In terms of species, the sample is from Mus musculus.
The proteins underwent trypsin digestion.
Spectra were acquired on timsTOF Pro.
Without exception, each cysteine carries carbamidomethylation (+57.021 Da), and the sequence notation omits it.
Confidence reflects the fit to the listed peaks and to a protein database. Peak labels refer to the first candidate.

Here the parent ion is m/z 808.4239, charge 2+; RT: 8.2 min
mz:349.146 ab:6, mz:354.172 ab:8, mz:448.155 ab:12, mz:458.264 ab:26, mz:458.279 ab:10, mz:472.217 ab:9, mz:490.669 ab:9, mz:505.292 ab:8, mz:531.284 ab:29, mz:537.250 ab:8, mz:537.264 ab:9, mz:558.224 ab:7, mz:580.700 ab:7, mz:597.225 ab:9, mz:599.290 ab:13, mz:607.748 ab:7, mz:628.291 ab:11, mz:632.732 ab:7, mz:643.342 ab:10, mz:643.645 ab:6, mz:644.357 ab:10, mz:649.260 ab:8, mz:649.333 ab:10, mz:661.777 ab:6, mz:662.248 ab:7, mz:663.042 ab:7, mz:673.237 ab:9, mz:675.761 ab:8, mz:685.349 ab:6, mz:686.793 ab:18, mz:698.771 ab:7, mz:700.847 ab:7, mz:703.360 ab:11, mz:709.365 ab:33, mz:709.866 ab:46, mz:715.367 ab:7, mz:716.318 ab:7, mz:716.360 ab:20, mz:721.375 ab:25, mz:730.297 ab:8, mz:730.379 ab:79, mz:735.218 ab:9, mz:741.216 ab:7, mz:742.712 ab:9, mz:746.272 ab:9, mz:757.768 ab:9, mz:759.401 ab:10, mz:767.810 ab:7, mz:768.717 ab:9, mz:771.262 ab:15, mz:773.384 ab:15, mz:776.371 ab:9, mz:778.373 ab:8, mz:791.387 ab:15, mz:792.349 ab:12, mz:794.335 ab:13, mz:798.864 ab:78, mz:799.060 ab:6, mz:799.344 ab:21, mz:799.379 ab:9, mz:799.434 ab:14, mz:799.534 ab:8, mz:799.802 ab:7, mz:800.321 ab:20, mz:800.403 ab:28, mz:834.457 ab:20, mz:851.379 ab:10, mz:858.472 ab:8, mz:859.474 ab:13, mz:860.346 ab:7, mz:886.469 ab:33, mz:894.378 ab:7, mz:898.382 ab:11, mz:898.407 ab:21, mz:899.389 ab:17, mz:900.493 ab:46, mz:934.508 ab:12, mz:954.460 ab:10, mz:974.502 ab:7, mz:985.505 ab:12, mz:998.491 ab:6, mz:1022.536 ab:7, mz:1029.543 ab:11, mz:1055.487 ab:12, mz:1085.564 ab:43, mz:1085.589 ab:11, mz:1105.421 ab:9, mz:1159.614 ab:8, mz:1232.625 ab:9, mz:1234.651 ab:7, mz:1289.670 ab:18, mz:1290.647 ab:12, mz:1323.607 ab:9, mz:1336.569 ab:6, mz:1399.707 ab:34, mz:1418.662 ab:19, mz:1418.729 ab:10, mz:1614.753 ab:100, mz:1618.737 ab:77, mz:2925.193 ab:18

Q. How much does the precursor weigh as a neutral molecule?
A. 1614.833 Da; that is (m/z − 1.00728) times 2.

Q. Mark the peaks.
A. y4 at 458.279, y6 +GQ at 643.342, y7 +S at 730.379, y9 +GI at 900.493, y11 +GQ at 1085.564, y12 +F at 1232.625, y13 +G at 1289.670, y14++ +Q at 709.365, b5 at 531.284, b7 +GQ at 716.360, b8 +G at 773.384, b9 +I at 886.469, y14-H2O at 1399.707, y14-NH3++ at 700.847, a9 at 858.472, precursor-H2O++ at 799.434, y14++ iso1 at 709.866

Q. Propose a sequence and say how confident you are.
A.
1) VVQGFGQGISGQPVSR (confidence 99%)
Probably mixed in: QYGDESTLAFQQAR, charge 2, m/z 807.38; its peaks: b3 at 349.146, y5 at 649.333, b8 at 894.378, y8 at 934.508